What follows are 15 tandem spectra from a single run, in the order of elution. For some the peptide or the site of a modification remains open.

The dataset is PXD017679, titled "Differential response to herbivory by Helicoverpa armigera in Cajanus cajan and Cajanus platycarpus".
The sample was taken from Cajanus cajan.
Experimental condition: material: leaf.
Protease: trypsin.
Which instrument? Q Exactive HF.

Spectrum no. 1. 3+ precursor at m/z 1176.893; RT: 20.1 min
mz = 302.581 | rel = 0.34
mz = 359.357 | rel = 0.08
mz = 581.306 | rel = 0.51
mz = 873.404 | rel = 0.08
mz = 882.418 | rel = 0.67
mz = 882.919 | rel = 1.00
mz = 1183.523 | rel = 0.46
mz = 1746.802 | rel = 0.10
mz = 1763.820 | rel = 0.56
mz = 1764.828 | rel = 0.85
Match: M(+15.99)ASNSQQFSARNDVIVLRGINDATTDSSSSANR
Conf.: long shot
Lower-ranked matches: -
Peaks accounted for:
ion	m/z
b16	1764.828
b16++	882.919
b16-H2O	1746.802

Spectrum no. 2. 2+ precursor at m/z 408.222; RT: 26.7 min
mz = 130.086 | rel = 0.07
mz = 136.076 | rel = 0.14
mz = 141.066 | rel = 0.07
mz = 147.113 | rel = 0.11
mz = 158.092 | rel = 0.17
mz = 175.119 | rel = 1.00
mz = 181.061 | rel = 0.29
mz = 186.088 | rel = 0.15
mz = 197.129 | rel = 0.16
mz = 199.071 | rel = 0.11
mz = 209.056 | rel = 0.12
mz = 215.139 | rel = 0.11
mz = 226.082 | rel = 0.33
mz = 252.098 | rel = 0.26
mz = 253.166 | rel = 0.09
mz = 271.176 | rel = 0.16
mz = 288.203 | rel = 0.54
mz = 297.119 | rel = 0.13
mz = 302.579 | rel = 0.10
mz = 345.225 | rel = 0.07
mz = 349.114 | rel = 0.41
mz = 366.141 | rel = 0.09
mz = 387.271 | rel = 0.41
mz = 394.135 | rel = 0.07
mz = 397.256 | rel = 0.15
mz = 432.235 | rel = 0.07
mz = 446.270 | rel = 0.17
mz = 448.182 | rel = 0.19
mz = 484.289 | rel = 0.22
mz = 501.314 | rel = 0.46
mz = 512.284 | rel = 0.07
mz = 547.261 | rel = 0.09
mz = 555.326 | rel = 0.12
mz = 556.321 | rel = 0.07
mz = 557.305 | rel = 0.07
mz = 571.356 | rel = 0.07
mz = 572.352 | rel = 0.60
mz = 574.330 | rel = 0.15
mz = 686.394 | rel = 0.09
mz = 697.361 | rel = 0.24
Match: unknown

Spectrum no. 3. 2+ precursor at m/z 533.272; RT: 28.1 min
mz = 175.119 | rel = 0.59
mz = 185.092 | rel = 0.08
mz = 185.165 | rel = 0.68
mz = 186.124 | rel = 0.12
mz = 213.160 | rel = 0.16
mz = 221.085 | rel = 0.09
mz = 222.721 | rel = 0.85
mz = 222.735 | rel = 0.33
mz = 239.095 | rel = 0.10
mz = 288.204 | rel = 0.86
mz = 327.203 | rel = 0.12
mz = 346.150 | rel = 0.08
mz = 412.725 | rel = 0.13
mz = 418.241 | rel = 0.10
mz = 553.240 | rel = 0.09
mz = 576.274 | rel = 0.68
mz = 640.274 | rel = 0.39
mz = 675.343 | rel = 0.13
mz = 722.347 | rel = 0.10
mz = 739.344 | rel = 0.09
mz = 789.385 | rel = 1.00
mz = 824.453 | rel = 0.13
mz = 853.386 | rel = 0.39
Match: IVNVSSSM(+15.99)GR
Conf.: very likely
Lower-ranked matches: -
Mods: oxidation on M8
Molecular formula: C42H76N14O16S
Share of listed intensity explained: 59%
Protein match: Short-chain dehydrogenase/reductase (KK1_008611, A0A151TQW9)
Protein's organism: Cajanus cajan
Peaks accounted for:
ion	m/z
y1	175.119
y5	553.240
y6	640.274
y7	739.344
y8	853.386
b2	213.160
b3	327.203
y6-CH4SO	576.274
y7-CH4SO	675.343
y8-CH4SO	789.385
a2	185.165

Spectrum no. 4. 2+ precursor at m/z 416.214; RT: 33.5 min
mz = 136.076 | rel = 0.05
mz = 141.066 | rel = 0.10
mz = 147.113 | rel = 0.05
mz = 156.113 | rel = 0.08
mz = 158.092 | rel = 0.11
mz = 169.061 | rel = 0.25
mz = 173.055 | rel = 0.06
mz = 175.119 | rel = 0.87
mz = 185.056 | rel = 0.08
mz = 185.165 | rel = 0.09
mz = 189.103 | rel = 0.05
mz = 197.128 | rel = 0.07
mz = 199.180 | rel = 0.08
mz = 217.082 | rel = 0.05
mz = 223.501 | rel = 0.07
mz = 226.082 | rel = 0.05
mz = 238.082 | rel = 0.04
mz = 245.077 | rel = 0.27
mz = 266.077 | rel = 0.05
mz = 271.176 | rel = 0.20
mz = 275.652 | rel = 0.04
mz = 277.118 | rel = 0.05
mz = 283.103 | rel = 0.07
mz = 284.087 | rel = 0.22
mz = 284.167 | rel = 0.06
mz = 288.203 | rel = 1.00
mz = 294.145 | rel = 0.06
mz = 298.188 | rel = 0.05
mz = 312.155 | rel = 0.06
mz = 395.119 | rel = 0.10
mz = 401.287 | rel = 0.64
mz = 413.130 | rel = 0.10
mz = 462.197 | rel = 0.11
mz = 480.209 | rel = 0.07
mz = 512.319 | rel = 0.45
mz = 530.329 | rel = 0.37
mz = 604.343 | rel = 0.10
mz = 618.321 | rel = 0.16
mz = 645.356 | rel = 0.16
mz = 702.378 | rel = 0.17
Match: EDEGIIR
Conf.: toss-up
Lower-ranked matches: EDGEIIR, long shot
The peaks leave doubt about the order of one residue pair.
Peaks accounted for (best match):
ion	m/z
y1	175.119
y2	288.203
y3	401.287
y6	702.378
b2	245.077
y1-NH3	158.092
y2-NH3	271.176
b4-H2O	413.130
a2	217.082

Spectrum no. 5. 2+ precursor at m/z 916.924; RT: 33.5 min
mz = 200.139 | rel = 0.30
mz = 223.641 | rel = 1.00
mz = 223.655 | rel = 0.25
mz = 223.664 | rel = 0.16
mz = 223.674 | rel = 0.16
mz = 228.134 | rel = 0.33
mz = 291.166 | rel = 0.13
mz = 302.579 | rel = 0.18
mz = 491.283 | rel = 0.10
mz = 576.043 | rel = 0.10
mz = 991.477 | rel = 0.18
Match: NLAADDNQGNGNSASLSGK
Conf.: toss-up
Lower-ranked matches: -
Peaks accounted for:
ion	m/z
y3	291.166
y5	491.283
y11	991.477
b2	228.134
a2	200.139

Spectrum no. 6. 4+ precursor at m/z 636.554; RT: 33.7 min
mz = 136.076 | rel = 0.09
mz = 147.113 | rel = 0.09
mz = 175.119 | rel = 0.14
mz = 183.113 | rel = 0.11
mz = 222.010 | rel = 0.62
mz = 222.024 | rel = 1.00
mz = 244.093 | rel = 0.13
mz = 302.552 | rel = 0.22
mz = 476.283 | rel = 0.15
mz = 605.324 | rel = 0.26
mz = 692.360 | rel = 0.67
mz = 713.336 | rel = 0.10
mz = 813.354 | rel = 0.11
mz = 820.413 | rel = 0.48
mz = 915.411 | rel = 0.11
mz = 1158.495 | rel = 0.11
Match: KDDQVSHDSLKGDNPSQSETSLR
Conf.: very likely
Lower-ranked matches: -
Mods: none
Molecular formula: C102H167N33O43
Share of listed intensity explained: 44%
Protein match: IAA-alanine resistance protein 1 (KK1_023695, A0A151T2J5)
Protein's organism: Cajanus cajan
Peaks accounted for:
ion	m/z
y1	175.119
y4	476.283
y5	605.324
y6	692.360
y7	820.413
b13++	713.336
DQ internal	244.093

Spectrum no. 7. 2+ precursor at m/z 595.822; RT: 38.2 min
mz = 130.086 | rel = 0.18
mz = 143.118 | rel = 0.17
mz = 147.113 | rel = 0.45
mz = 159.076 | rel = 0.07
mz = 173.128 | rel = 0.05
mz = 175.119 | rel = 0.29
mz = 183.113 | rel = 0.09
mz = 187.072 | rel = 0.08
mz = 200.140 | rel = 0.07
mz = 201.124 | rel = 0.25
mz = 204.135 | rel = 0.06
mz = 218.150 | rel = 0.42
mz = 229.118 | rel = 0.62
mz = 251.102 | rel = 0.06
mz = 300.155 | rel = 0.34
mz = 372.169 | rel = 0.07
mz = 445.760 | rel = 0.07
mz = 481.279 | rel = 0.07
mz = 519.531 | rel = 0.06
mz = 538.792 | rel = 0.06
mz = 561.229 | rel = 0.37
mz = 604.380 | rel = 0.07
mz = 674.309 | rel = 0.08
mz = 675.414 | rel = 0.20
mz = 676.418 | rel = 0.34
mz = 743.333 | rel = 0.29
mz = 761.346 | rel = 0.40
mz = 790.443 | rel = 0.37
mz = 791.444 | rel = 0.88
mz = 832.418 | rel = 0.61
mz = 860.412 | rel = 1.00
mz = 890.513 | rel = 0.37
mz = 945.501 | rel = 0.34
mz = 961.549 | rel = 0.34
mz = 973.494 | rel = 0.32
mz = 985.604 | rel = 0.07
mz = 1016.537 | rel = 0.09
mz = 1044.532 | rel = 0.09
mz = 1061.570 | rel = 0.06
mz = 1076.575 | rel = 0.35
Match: SRDSDISVIAK
Conf.: very likely
Lower-ranked matches: -
Mods: none
Molecular formula: C49H87N15O19
Share of listed intensity explained: 49%
Protein match: Pyruvate kinase (KK1_007314, A0A151U5U0)
Protein's organism: Cajanus cajan
Peaks accounted for:
ion	m/z
y1	147.113
y2	218.150
b5	561.229
b6	674.309
b7	761.346
b8	860.412
b9	973.494
b10	1044.532
y1-NH3	130.086
y2-H2O	200.140
y2-NH3	201.124
b7-H2O	743.333
b7-H2O++	372.169
a8	832.418
a9	945.501
a10	1016.537
Another precursor seems to contribute: IDAVDASTIKR, 2+, precursor 594.83. Ions: y1 175.119, b2 229.118, b3 300.155, y5 604.380, y6 675.414, y7 790.443

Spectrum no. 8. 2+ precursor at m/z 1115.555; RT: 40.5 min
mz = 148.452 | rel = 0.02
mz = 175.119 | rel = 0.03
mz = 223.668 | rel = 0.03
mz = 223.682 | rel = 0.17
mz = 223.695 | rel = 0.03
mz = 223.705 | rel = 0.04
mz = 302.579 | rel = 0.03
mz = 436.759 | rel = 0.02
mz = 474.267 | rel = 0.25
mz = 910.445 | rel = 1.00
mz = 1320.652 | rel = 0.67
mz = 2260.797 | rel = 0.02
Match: no peptide assigned

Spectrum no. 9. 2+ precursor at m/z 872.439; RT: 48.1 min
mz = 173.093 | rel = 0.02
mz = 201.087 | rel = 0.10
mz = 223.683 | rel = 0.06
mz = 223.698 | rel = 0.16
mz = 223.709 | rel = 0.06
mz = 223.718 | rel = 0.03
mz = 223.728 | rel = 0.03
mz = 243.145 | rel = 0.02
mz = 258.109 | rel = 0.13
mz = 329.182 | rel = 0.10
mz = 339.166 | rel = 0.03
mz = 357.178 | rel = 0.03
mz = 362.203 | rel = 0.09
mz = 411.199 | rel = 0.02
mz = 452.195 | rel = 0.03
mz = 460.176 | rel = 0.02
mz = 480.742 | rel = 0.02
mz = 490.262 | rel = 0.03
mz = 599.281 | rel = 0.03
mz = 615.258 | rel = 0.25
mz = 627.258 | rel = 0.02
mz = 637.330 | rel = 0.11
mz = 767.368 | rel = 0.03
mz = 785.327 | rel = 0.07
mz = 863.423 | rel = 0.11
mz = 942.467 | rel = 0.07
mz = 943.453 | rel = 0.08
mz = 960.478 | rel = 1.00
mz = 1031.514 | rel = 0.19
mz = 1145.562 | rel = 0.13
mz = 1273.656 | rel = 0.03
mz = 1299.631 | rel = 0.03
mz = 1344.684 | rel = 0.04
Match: no confident match

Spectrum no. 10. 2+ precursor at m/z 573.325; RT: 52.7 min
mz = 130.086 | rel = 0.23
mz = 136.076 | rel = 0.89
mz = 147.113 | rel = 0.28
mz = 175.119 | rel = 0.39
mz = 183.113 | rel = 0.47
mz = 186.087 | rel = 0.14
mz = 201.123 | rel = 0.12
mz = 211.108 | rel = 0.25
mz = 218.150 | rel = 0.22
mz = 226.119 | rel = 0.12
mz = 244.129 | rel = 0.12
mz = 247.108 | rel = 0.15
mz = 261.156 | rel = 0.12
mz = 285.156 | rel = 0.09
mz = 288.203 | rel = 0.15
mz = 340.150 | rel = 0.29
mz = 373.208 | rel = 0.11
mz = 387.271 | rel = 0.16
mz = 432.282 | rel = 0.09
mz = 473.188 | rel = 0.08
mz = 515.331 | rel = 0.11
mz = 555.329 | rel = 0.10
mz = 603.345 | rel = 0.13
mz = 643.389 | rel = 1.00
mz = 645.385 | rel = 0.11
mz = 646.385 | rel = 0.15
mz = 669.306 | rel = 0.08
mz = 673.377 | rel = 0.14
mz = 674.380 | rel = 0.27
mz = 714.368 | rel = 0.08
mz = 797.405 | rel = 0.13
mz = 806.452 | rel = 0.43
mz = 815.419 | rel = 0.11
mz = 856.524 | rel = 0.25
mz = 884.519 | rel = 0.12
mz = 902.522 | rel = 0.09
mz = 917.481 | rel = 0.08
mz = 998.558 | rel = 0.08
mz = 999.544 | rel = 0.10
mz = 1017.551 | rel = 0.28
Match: TLEKDIDLAK
Conf.: likely
Lower-ranked matches: -
Peaks accounted for:
ion	m/z
y1	147.113
y2	218.150
y6	674.380
b7	815.419
b9	999.544
y1-NH3	130.086
y2-NH3	201.123
b5-H2O++	285.156
b7-H2O	797.405

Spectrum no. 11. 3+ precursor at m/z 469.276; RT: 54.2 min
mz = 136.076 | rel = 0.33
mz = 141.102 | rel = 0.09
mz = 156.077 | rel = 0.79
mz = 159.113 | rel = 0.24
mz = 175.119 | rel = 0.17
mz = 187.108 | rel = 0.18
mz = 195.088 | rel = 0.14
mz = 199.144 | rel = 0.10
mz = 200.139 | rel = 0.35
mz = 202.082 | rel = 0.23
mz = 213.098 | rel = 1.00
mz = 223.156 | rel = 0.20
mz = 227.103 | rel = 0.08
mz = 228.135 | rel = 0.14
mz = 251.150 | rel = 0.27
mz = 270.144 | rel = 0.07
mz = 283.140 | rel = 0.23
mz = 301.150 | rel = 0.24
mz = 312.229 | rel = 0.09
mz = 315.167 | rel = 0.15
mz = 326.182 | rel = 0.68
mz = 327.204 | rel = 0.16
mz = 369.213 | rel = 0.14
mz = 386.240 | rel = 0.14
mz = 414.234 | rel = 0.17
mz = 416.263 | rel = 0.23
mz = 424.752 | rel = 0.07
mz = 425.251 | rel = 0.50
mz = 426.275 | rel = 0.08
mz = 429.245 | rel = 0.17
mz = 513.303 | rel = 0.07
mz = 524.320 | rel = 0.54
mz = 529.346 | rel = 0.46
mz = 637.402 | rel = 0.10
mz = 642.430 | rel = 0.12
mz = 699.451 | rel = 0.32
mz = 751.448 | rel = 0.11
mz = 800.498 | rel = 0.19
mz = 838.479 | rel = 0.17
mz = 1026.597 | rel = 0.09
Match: no peptide assigned

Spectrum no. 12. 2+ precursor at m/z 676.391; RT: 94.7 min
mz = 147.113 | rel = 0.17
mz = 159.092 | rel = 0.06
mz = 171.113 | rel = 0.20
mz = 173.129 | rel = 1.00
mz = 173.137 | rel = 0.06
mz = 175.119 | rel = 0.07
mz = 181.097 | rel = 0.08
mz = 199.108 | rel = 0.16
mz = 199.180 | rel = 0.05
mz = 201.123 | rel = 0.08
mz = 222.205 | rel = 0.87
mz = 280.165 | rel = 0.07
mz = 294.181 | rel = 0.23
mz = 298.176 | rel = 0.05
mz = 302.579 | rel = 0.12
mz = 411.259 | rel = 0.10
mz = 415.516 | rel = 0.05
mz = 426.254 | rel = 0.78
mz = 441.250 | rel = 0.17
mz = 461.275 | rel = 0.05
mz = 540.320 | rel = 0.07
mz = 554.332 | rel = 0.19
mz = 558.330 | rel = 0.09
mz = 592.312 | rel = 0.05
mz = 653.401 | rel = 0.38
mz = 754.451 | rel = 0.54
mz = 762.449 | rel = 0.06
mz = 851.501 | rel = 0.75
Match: not identified

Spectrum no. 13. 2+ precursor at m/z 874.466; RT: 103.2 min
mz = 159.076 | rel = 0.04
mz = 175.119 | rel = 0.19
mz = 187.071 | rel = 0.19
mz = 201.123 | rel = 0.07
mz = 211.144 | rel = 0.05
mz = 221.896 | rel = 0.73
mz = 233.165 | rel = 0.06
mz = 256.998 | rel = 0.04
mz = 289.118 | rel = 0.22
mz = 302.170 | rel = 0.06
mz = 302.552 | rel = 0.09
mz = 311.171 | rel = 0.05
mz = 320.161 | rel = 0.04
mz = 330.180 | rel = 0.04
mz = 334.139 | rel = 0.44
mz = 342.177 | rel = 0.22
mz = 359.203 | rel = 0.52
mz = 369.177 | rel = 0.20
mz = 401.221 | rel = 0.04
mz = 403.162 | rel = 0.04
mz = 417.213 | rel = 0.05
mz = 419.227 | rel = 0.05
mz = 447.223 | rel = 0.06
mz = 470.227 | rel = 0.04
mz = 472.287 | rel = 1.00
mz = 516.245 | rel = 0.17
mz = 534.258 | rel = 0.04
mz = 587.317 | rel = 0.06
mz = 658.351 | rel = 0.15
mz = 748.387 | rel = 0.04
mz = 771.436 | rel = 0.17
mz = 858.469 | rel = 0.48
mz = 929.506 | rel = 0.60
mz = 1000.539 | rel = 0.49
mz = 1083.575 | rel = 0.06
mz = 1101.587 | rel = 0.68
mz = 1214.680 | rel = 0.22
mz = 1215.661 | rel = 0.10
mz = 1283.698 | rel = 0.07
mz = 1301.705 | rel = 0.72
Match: unidentified

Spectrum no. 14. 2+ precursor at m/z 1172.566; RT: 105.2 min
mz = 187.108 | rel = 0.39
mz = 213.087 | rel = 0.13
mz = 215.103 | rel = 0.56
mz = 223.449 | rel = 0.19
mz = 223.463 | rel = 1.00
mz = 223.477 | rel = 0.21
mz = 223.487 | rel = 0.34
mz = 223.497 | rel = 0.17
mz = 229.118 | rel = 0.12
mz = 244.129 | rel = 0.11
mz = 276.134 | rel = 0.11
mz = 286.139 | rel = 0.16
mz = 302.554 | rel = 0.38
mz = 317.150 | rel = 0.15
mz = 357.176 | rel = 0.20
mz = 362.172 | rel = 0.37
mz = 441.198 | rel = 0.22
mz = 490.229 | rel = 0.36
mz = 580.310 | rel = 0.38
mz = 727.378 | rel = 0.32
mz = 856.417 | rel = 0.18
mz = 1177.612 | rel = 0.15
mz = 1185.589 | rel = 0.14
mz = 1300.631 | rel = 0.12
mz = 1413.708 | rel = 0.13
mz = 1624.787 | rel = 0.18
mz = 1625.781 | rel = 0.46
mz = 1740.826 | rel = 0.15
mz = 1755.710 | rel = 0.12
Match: no confident match

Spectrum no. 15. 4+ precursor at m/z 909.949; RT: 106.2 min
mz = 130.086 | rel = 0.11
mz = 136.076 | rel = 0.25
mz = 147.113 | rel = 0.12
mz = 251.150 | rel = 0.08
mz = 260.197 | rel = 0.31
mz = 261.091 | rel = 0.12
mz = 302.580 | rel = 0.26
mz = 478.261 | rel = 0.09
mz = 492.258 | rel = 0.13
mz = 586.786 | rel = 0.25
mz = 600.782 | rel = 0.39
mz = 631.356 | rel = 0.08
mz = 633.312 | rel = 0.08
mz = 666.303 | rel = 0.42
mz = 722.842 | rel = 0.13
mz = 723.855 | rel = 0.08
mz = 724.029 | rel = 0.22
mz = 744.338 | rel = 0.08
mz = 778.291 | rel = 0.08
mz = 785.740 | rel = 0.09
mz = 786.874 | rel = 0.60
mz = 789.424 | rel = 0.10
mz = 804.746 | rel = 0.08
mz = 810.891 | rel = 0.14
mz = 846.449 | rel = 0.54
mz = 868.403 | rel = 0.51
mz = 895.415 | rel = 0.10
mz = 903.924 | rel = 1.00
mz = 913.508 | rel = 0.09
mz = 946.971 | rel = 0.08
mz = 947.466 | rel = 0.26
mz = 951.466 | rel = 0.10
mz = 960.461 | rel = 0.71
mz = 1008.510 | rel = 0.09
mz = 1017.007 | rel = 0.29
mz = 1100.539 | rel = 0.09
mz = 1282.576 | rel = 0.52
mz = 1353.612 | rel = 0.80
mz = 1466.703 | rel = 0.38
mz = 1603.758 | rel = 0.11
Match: unassigned